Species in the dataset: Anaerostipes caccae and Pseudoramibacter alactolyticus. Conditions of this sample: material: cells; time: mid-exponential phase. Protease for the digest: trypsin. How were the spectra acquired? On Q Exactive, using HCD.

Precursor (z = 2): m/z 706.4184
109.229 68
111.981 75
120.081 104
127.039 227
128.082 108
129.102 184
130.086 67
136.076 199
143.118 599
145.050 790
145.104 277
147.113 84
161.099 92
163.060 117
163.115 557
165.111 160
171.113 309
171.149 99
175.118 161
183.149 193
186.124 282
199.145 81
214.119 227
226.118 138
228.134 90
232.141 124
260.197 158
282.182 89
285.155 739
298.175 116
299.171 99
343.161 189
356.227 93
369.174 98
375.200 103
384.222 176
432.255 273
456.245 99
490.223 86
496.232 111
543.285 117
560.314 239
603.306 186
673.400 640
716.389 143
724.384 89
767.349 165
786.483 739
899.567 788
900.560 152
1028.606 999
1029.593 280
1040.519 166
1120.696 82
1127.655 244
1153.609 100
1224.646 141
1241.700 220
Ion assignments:
y1: 175.118
y2: 232.141
y4: 432.255
y5: 560.314
y6: 673.400
y7: 786.483
y8: 899.567
y9: 1028.606
b2: 171.113
b3: 285.155
b4: 384.222
y5-NH3: 543.285
b5-NH3: 496.232
a2: 143.118
a4: 356.227
NV-CO internal: 186.124
NV internal: 214.119
IN internal: 228.134
NVE internal: 343.161
INVE internal: 456.245
Suggested sequence: GINVELILQSIGR - 99%
Modifications: none | Chemical formula: C62H110N18O19 | Organism: Anaerostipes caccae | Precursor neutral mass: 1410.822 Da | Residues whose order the peaks leave open: G1-I2, S10-I11